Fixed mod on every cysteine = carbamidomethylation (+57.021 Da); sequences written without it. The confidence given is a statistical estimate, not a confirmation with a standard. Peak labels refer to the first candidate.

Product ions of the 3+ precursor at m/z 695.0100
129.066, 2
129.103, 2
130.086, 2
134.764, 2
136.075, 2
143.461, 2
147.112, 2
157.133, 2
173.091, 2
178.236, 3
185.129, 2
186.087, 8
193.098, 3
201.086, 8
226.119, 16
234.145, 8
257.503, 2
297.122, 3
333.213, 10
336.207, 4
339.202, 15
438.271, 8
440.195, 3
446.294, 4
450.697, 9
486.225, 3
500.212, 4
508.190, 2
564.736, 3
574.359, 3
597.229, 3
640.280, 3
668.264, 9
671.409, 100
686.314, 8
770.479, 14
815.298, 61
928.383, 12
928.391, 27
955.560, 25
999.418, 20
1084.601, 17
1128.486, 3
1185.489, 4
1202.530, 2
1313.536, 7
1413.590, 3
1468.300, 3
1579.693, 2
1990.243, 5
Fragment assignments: y1 +K (147.112), y2 +S (234.145), y3 +V (333.213), y4 +I (446.294), y5 +Q (574.359), y6 +P (671.409), y6++ (336.207), y7 +V (770.479), y9 +GQ (955.560), y10 +E (1084.601), b6 (597.229), b7 +A (668.264), b8 +M[Oxidation] (815.298), b9 +L (928.383), b10 +A (999.418), b10++ (500.212), b11++ +E (564.736), b12 +G (1185.489), b13 +Q (1313.536), y1-H2O (129.103), y1-NH3 (130.086), internal-GA (129.066), internal-LA-CO (157.133), internal-EA-CO (173.091), internal-LA (185.129), internal-GQ (186.087), internal-EA (201.086), internal-PQ (226.119), internal-PQI (339.202), internal-VPQI (438.271)
Ranking:
1. SDGAHEAM[Oxidation]LAEGQVPQIVSK (very high, 99%)
Modified residues: oxidation on M8
Molecular formula: C87H143N25O32S
Theoretical neutral mass: 2082.0052 Da
Error: +1.4 ppm
Matched intensity: 81%
Bonds covered: 14 of 19
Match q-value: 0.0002
Organism: Trichoplusia ni
Precursor neutral mass: 2082.008 Da
Residues the ladder does not order: S1-E6

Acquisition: Species in the dataset: Spodoptera frugiperda and Trichoplusia ni. Sample details: strain: High Five; material: cells; extract: tryptic peptides, high pH reversed-phase prefractionated; method: MaxQuant Andromeda peak list, HCD FTMS. Cleaved with trypsin. Note that fragments of known charge are reported as if singly charged.